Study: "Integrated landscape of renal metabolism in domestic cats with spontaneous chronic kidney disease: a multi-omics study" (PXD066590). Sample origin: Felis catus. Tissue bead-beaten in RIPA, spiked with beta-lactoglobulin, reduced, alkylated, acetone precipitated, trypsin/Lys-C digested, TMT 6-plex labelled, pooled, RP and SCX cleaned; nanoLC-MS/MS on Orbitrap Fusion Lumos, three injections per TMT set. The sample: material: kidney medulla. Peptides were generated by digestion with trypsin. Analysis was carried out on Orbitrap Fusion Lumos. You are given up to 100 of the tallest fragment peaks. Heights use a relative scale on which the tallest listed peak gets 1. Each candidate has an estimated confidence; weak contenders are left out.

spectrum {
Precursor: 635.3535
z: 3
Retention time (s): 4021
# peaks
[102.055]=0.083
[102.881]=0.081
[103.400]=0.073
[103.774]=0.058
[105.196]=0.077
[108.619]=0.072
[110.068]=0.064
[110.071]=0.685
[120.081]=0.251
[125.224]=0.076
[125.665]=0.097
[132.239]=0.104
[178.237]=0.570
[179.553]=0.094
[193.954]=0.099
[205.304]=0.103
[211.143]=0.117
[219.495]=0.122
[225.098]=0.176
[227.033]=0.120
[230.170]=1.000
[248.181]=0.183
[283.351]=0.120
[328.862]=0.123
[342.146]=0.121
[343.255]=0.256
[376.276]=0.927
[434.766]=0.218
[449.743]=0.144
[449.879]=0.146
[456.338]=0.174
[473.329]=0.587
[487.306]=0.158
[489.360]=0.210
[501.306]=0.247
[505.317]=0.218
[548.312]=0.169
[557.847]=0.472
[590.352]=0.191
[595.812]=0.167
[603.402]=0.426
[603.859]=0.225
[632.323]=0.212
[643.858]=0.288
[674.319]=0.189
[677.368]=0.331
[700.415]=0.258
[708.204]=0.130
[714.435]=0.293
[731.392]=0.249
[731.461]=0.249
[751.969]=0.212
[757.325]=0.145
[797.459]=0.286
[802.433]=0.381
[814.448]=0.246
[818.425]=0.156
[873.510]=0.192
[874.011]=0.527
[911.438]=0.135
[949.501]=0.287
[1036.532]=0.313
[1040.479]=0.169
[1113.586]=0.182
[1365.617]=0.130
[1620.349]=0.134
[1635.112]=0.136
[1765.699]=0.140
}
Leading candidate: (+229.16)-LEC(+57.02)VAFSHQNLK(+229.16)
Conf.: 99%
Modifications: a TMT 6/10/11-plex tag on the N-terminus, carbamidomethylation on C3 and a TMT 6/10/11-plex tag on K12
Formula: C79[13C]8H140N20[15N]2O23S
Calculated monoisotopic mass: 1903.0391 Da
Explained intensity: 39%
Bonds covered: 10 of 11
Protein: Fibronectin type-III domain-containing protein (FNDC3A, A0ABI7Z4H6)
Protein positions: 926-937
Protein's organism: Felis catus
Precursor neutral mass: 1903.039 Da
Residues the ladder does not order: E2-C3
Peaks accounted for: 102.055 = imm. E, 110.071 = imm. H, 120.081 = imm. F, 230.170 = cleaved tag, 343.255 = b1, 376.276 = y1, 434.766 = y5²⁺, 489.360 = y2, 603.402 = y3, 632.323 = b3, 714.435 = y4-NH3, 731.392 = b4, 731.461 = y4, 802.433 = b5, 949.501 = b6, 1036.532 = b7